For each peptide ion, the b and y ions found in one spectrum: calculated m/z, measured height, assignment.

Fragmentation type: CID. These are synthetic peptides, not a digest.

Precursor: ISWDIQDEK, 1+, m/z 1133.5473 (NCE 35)
-----
{1020.463, 22} [y8]
{987.442, 14} [b8]
{933.431, 56} [y7]
{858.399, 41} [b7]
{747.352, 36} [y6]
{743.372, 20} [b6]
{632.325, 100} [y5]
{615.314, 22} [b5]
{519.241, 39} [y4]
{502.230, 69} [b4]
{391.182, 11} [y3]
{387.203, 2} [b3]
-----

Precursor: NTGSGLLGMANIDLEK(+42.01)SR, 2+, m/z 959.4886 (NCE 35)
-----
{1743.858, 2} [b17]
{1656.826, 4} [b16]
{1645.858, 1} [y15]
{1558.826, 3} [y14]
{1501.804, 2} [y13]
{1486.721, 6} [b15]
{1388.720, 35} [y12]
{1357.678, 6} [b14]
{1275.636, 100} [y11]
{1244.594, 8} [b13]
{1218.615, 21} [y10]
{1129.567, 13} [b12]
{1087.574, 44} [y9]
{1016.483, 41} [b11]
{902.440, 26} [b10]
{872.433, 2} [b17++]
{851.943, 15} [y16++]
{831.403, 8} [b9]
{828.917, 6} [b16++]
{823.433, 6} [y15++]
{789.410, 40} [y6]
{779.917, 3} [y14++]
{751.406, 4} [y13++]
{700.362, 4} [b8]
{694.864, 2} [y12++]
{674.383, 10} [y5]
{643.341, 6} [b7]
{638.322, 3} [y11++]
{561.299, 14} [y4]
{544.291, 2} [y9++]
{530.257, 4} [b6]
{432.257, 13} [y3]
{360.151, 1} [b4]
-----

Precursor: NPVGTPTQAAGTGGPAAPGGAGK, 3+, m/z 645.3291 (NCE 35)
-----
{1209.586, 3} [b14]
{997.506, 3} [y13]
{866.437, 3} [b9]
{839.437, 20} [y11]
{795.400, 3} [b8]
{783.897, 10} [y19++]
{782.416, 33} [y10]
{725.394, 60} [y9]
{634.323, 100} [y16++]
{628.341, 7} [y8]
{557.304, 10} [y7]
{499.257, 10} [y13++]
{486.267, 53} [y6]
{470.746, 7} [y12++]
{469.241, 3} [b5]
{420.222, 7} [y11++]
{391.711, 10} [y10++]
{363.201, 37} [y9++]
-----

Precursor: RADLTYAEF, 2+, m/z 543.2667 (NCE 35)
-----
{920.447, 100} [b8]
{791.405, 46} [b7]
{720.367, 29} [b6]
{630.277, 3} [y5]
{557.304, 15} [b5]
{529.229, 11} [y4]
{460.727, 69} [b8++]
{456.257, 5} [b4]
{396.206, 22} [b7++]
{366.166, 8} [y3]
{360.687, 1} [b6++]
{295.129, 11} [y2]
{166.086, 23} [y1]
-----

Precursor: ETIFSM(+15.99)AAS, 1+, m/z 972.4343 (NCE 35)
-----
{867.392, 100} [b8]
{843.392, 5} [y8]
{796.355, 38} [b7]
{742.344, 12} [y7]
{725.317, 17} [b6]
{629.260, 12} [y6]
{578.282, 6} [b5]
{482.192, 8} [y5]
{395.159, 3} [y4]
-----

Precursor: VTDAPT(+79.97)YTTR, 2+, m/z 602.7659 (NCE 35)
-----
{1105.456, 3} [y9]
{1004.408, 42} [y8]
{929.365, 2} [b8]
{889.382, 14} [y7]
{828.318, 3} [b7]
{818.344, 100} [y6]
{721.292, 18} [y5]
{665.254, 1} [b6]
{553.232, 21} [y9++]
{540.278, 13} [y4]
{502.708, 20} [y8++]
{484.240, 3} [b5]
{445.194, 6} [y7++]
{409.676, 24} [y6++]
{387.187, 52} [b4]
{377.214, 19} [y3]
{361.149, 2} [y5++]
{316.150, 23} [b3]
{276.167, 15} [y2]
{201.123, 16} [b2]
-----

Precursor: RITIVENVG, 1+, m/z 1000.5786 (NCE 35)
-----
{925.547, 40} [b8]
{844.477, 2} [y8]
{826.478, 28} [b7]
{712.435, 100} [b6]
{583.393, 12} [b5]
{484.324, 3} [b4]
{371.240, 3} [b3]
-----

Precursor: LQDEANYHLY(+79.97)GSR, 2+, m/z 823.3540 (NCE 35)
-----
{1471.589, 4} [b12]
{1404.558, 32} [y11]
{1384.557, 2} [b11]
{1327.535, 27} [b10]
{1289.531, 7} [y10]
{1160.488, 33} [y9]
{1089.451, 51} [y8]
{1084.506, 37} [b9]
{975.408, 48} [y7]
{971.422, 48} [b8]
{834.363, 4} [b7]
{812.345, 70} [y6]
{766.812, 3} [y12++]
{736.298, 8} [b12++]
{702.783, 100} [y11++]
{692.782, 1} [b11++]
{675.286, 71} [y5]
{671.299, 7} [b6]
{664.271, 10} [b10++]
{645.269, 41} [y10++]
{580.748, 9} [y9++]
{562.202, 63} [y4]
{557.257, 10} [b5]
{545.229, 11} [y8++]
{542.757, 3} [b9++]
{488.208, 8} [y7++]
{486.219, 15} [b4]
{406.676, 5} [y6++]
{357.177, 16} [b3]
{319.172, 11} [y3]
{262.151, 5} [y2]
{242.150, 3} [b2]
-----

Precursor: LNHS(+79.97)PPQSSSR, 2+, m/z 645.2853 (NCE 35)
-----
{1115.452, 1} [b10]
{1028.420, 1} [b9]
{941.388, 3} [b8]
{925.378, 15} [y8]
{758.379, 100} [y7]
{726.297, 1} [b6]
{661.326, 2} [y6]
{629.244, 3} [b5]
{588.743, 23} [y10++]
{564.274, 5} [y5]
{558.229, 2} [b10++]
{532.192, 88} [b4]
{514.714, 10} [b9++]
{471.197, 3} [b8++]
{436.215, 4} [y4]
{379.693, 2} [y7++]
{365.193, 12} [b3]
{349.183, 5} [y3]
{331.167, 3} [y6++]
{262.151, 2} [y2]
-----

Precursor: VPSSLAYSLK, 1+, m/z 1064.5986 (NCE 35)
-----
{965.530, 86} [y9]
{918.493, 84} [b9]
{868.477, 73} [y8]
{805.409, 28} [b8]
{781.445, 62} [y7]
{718.377, 67} [b7]
{694.413, 34} [y6]
{581.329, 81} [y5]
{555.314, 43} [b6]
{510.292, 100} [y4]
{484.277, 15} [b5]
{371.193, 3} [b4]
{347.229, 15} [y3]
-----